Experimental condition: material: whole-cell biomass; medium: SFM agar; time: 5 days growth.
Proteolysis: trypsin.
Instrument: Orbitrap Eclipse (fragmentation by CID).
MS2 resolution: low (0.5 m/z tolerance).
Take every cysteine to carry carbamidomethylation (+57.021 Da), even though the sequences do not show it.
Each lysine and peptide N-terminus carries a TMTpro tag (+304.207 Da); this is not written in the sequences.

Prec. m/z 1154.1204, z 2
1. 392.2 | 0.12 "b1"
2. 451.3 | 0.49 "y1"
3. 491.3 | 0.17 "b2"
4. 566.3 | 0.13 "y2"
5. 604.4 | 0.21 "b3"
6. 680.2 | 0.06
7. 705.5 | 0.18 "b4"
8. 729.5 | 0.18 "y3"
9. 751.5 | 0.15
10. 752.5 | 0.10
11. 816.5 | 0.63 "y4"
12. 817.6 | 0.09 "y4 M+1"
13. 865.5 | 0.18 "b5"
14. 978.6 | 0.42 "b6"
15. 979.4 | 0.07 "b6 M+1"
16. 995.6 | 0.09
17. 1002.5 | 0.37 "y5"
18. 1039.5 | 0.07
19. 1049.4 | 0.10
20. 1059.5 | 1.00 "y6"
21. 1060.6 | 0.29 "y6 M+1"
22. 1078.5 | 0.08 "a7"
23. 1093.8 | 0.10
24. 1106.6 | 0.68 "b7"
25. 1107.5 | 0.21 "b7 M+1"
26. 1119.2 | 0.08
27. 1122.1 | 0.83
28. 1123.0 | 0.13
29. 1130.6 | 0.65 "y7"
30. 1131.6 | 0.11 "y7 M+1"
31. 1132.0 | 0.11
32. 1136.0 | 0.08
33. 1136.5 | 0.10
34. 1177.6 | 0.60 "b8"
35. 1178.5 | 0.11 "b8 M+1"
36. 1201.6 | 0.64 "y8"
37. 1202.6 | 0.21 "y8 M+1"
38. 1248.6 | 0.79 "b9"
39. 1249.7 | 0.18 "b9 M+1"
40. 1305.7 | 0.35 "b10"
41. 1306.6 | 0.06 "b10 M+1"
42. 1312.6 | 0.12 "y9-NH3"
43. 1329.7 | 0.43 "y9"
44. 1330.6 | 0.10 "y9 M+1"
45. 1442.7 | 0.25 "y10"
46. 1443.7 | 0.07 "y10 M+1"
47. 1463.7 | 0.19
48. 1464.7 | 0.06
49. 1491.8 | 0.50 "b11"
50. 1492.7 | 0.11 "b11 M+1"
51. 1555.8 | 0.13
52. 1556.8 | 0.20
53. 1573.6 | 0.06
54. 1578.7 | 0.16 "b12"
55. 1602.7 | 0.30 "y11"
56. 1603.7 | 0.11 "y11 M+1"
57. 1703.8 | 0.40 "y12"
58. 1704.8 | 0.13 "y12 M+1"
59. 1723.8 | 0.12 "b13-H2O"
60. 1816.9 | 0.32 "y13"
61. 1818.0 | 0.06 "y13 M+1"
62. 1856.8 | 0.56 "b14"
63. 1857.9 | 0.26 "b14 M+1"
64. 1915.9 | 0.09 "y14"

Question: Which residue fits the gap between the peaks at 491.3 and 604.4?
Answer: The peaks are 113.1 apart, matching leucine or isoleucine (L/I) with residue mass 113.1.

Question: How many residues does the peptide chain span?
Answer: The peptide is 15 residues long.

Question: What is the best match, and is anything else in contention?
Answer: SVLTCLQAAGWSYDK (99%)

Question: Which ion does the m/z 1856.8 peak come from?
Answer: It is b14 at m/z 1856.8: the first 14 residues (SVLTCLQAAGWSYD), charge 1+.

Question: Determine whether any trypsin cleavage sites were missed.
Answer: Missed sites: 0.

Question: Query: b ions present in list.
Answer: b1, b2, b3, b4, b5, b6, b7, b8, b9, b10, b11, b12 and b14.